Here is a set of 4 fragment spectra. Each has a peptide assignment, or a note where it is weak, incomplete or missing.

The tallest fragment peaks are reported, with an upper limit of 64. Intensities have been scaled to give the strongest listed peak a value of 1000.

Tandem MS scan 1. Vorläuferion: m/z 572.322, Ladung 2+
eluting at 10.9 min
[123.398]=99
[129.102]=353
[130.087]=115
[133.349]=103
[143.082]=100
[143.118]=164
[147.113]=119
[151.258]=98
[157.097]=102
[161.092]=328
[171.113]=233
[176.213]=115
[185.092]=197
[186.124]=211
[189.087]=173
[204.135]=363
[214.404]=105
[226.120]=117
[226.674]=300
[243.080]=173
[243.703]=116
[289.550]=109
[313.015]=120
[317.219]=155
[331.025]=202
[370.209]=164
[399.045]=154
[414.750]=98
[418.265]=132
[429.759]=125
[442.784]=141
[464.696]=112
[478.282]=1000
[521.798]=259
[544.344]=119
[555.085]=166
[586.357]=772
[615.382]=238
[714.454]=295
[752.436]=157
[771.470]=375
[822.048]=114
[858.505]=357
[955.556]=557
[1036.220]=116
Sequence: unidentified

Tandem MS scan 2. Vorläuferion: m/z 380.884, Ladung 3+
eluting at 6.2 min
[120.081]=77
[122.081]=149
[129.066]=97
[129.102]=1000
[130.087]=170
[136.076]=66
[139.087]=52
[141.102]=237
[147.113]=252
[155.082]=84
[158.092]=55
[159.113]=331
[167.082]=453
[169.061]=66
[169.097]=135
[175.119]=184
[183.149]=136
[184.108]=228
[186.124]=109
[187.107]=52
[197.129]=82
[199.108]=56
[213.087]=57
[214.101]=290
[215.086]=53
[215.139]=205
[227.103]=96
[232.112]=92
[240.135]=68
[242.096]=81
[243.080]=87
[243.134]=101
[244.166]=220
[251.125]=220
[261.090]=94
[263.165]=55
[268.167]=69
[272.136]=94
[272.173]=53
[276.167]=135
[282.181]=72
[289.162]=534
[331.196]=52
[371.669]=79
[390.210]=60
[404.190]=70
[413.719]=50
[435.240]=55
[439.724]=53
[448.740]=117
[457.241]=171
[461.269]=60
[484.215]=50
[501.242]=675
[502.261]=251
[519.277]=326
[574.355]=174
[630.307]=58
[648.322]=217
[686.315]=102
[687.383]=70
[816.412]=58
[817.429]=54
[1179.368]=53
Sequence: KVPEK[+57.0215]PETR
Chance of being right: 35%
Next best: another sequence or form [65%]
Ion assignments:
158.092  y1-NH3
175.119  y1
276.167  y2
457.241  y7 2+
502.261  y4
687.383  y5
816.412  y6

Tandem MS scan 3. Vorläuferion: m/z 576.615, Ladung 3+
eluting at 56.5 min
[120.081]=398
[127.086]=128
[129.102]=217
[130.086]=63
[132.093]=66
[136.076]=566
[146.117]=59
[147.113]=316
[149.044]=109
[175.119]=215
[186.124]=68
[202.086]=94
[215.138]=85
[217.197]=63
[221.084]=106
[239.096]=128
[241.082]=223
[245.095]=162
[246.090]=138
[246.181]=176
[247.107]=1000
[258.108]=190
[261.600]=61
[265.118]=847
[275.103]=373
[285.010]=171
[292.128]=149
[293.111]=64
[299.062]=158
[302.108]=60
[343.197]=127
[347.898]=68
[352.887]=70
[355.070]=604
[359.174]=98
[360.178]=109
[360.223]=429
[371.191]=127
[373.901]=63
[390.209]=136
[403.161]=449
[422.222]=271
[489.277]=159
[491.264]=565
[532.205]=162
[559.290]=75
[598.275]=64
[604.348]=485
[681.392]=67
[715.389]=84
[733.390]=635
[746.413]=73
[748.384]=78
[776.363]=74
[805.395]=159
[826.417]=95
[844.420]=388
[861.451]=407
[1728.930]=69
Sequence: PGH[+57.0215]LQEGFGC[+57.0215]VVTNR
Chance of being right: 20%
Next best: PGHLQE[+57.0215]GFGC[+57.0215]VVTNR [10%]; [+57.0215]-PGHLQEGFGC[+57.0215]VVTNR [10%]; another sequence or form [60%]
Ion assignments under the best match:
120.081  imm(F)
127.086  a2
175.119  y1
360.178  b6 2+
390.209  y3
489.277  y4
748.384  y6
776.363  b7
805.395  y7

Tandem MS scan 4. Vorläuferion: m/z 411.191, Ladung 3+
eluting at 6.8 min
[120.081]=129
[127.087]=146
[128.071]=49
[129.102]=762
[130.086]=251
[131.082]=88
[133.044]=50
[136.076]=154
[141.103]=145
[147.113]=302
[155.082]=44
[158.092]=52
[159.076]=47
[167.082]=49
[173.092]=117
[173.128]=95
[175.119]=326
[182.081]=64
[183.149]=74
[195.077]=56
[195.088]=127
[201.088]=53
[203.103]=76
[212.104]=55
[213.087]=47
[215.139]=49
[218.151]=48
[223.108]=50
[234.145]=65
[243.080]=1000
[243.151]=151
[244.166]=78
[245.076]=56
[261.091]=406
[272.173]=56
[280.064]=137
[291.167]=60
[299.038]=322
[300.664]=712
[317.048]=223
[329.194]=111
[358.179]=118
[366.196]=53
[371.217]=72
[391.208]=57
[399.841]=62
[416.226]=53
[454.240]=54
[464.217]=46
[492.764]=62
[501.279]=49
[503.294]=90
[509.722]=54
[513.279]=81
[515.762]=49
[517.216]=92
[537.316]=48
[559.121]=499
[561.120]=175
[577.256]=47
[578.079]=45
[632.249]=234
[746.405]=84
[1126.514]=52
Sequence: [+57.0215]-RGMDDDRGPR
Chance of being right: 50%
Next best: RGM[+57.0215]DDDRGPR [20%]; another sequence or form [30%]
Ion assignments under the best match:
158.092  y1-NH3
175.119  y1
243.151  y4 2+
272.173  y2
300.664  y5 2+
329.194  y3
358.179  y6 2+
509.722  y9 2+
517.216  b4
632.249  b5

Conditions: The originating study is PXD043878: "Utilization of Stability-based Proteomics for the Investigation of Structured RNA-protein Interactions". Material from Homo sapiens was analysed. Sample conditions: strain: LNCaP; material: nuclear lysate. Proteins were cut into peptides with trypsin. Fragmentation: HCD; instrument: Orbitrap Exploris 480.